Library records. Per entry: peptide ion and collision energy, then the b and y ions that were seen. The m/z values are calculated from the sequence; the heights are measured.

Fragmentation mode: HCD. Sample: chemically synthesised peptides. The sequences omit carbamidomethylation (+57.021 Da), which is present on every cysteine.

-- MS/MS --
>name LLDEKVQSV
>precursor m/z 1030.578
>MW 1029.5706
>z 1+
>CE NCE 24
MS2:
698.41 [9999] b6
826.47 [7797] b7
913.50 [5200] b8
599.34 [3798] b5
689.38 [1800] y6
471.24 [1500] b4
560.34 [1200] y5
804.41 [900] y7
342.20 [300] b3

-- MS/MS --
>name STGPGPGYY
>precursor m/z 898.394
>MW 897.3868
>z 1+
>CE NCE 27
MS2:
653.29 [9999] y6
710.31 [7900] y7
499.22 [7402] y4
717.32 [1800] b8
556.24 [1000] y5
345.14 [700] y2
554.26 [500] b7
400.18 [300] b5
811.36 [300] y8
343.16 [200] b4
402.17 [200] y3
497.24 [100] b6

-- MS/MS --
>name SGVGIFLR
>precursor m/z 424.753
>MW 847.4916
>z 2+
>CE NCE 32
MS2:
605.38 [9999] y5
435.27 [2099] y3
175.12 [1100] y1
548.36 [1100] y4
704.45 [900] y6
145.06 [700] b2
761.47 [500] y7
288.20 [400] y2
301.15 [400] b4
244.13 [300] b3

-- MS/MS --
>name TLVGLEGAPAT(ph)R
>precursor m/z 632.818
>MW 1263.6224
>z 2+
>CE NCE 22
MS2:
525.75 [9999] y10++
951.43 [8197] y9
652.28 [7900] y6
215.14 [6601] b2
524.22 [5898] y4
781.32 [5600] y7
314.21 [3300] b3
613.36 [3100] b6
1050.50 [3100] y10
484.31 [2099] b5
741.41 [1999] b8
371.23 [1600] b4
894.41 [1600] y8
595.26 [1200] y5
670.38 [1000] b7
582.29 [700] y11++
175.12 [400] y1